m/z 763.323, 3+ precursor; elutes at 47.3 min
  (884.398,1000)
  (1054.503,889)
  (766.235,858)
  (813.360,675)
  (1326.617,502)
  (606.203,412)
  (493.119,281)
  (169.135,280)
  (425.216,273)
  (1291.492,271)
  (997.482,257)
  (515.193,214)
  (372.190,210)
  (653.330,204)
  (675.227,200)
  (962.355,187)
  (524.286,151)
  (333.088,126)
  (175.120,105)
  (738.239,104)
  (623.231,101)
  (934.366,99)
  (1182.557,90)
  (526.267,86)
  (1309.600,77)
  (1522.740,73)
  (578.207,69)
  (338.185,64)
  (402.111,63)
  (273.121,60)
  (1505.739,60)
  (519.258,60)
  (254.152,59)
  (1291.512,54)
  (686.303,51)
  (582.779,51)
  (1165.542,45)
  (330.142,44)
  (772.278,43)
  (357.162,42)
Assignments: {"175.120": "y1 +R", "338.185": "y2 +Y", "425.216": "y3 +S", "524.286": "y4 +V", "653.330": "y5 +E", "813.360": "y6 +C(cam)", "884.398": "y7 +A", "997.482": "y8 +L", "1054.503": "y9 +G", "1182.557": "y10 +Q", "1326.617": "y12 +GS", "1522.740": "y14 +PV", "333.088": "b2 +(cam)-C(cam)D", "493.119": "b3 +C(cam)", "606.203": "b4 +I", "766.235": "b5 +C(cam)", "962.355": "b7 +PV", "1291.492": "b11", "1165.542": "y10-NH3", "582.779": "y10-H2O^2", "1309.600": "y12-NH3", "578.207": "a4", "738.239": "a5", "934.366": "a7", "254.152": "internal PVG", "273.121": "internal GSQ", "330.142": "internal GSQG", "357.162": "internal C(cam)PV", "372.190": "internal VGSQ", "526.267": "internal PVGSQG"}
Ranked matches:
1. (cam)-C(cam)DC(cam)IC(cam)PVGSQGLAC(cam)EVSYR: medium
Observed mass: 2286.947 Da

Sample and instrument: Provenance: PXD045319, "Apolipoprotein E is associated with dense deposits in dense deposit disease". Species sampled: Homo sapiens. Experimental condition: material: laser-microdissected glomeruli (FFPE kidney biopsy); clinical group: dense deposit disease. Protease: trypsin.